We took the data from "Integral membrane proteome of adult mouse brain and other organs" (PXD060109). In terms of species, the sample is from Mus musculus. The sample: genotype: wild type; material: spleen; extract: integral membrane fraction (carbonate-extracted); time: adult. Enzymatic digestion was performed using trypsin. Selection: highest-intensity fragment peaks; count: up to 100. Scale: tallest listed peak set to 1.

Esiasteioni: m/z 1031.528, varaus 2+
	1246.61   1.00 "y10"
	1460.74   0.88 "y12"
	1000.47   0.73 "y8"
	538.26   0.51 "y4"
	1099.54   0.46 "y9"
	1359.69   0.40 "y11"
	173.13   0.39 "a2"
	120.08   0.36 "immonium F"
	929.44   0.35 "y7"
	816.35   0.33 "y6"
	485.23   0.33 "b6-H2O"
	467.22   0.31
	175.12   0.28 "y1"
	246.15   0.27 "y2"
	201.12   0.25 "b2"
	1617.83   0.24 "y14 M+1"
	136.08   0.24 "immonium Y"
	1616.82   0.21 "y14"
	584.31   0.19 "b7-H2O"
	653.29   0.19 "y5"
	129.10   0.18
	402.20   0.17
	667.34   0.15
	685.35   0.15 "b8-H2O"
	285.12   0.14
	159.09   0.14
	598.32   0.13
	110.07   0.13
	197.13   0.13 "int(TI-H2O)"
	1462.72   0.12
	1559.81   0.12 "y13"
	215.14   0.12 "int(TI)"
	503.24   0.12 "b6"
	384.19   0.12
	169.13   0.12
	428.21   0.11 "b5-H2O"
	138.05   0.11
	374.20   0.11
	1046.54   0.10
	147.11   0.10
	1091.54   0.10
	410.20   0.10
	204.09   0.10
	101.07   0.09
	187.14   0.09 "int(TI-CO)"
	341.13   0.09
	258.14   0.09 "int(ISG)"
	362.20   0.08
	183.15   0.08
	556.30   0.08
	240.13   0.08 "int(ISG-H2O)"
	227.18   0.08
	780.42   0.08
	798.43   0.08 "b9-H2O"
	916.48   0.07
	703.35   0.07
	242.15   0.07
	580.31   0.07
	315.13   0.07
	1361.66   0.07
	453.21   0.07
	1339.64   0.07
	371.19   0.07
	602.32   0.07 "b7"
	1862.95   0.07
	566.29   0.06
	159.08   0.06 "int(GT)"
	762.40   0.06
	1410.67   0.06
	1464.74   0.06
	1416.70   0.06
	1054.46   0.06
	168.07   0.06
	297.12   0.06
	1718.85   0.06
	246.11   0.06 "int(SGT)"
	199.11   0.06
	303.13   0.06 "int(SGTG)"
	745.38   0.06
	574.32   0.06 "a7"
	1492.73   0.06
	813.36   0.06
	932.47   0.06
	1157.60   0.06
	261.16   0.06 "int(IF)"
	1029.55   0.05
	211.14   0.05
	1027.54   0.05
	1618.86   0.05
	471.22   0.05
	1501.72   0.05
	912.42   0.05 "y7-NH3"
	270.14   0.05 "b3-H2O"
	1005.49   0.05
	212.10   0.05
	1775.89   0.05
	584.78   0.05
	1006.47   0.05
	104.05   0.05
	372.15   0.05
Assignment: SISGTGVTIFVALYDYEAR
ID confidence: firm
PTMs: none
Chemical formula: C94H144N22O30
Calculated monoisotopic mass: 2061.0419 Da
From protein: Tyrosine-protein kinase Fgr (Fgr, P14234)
Taxon: Mus musculus
Measured neutral mass: 2061.041 Da